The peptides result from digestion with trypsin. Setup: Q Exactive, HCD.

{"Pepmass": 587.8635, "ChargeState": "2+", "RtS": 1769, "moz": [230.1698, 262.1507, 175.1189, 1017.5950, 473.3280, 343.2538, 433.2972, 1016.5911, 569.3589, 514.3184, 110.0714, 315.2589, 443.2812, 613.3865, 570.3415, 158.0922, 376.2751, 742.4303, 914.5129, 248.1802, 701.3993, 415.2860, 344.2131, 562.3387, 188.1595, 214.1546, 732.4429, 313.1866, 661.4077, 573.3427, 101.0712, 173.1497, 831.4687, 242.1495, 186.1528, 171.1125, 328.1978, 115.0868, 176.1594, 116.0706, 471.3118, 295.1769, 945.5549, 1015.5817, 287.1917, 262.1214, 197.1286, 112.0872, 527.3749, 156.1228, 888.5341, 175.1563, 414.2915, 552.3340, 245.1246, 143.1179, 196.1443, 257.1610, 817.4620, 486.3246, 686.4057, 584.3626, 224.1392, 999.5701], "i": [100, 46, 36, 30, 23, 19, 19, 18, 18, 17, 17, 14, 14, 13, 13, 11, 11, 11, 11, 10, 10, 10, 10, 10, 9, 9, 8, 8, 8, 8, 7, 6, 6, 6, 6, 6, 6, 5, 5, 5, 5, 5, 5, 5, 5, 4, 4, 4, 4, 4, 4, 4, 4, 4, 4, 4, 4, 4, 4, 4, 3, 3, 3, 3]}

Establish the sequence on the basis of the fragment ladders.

The precursor at m/z 587.8635, charge 2+, has a neutral mass of 1173.712 Da.

y ladder as read from the C-terminus, with water plus a proton (19.018) as the base:
y1 376.2751: +357.2573 = K(+229.16)
y2 433.2972: +57.0221 = G
y3 562.3387: +129.0415 = E
y4 661.4077: +99.0690 = V
y5 732.4429: +71.0352 = A
y? 888.5341: +156.0912 = tentatively R, or G + V, order unknown
From the last y ion to the whole peptide (MH+): 286.19 = G with the terminal +229.16

For the b series, read from the N-terminus and start from a proton (1.007):
b1 287.1917: +286.1844 = G with the terminal +229.16
b2 344.2131: +57.0214 = G
b3 443.2812: +99.0681 = V
b4 514.3184: +71.0372 = A
b5 613.3865: +99.0681 = V
b6 742.4303: +129.0438 = E
The last b ion falls 414.28 short of MH+ minus water, which corresponds to tentatively G + K(+229.16), order unknown

Sequence matched: [TMT6plex]-GGVAVEGK[TMT6plex] (theoretical mass 1173.712 Da).

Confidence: 0.99
Peak labels: {"y1 +K[TMT6plex]": 376.2751, "y2 +G": 433.2972, "y3 +E": 562.3387, "y4 +V": 661.4077, "y5 +A": 732.4429, "y7 +GV": 888.5341, "b1 +[TMT6plex]-G": 287.1917, "b2 +G": 344.2131, "b3 +V": 443.2812, "b4 +A": 514.3184, "b5 +V": 613.3865, "b6 +E": 742.4303, "a3": 415.2860, "a4": 486.3246, "tag ion": 230.1698}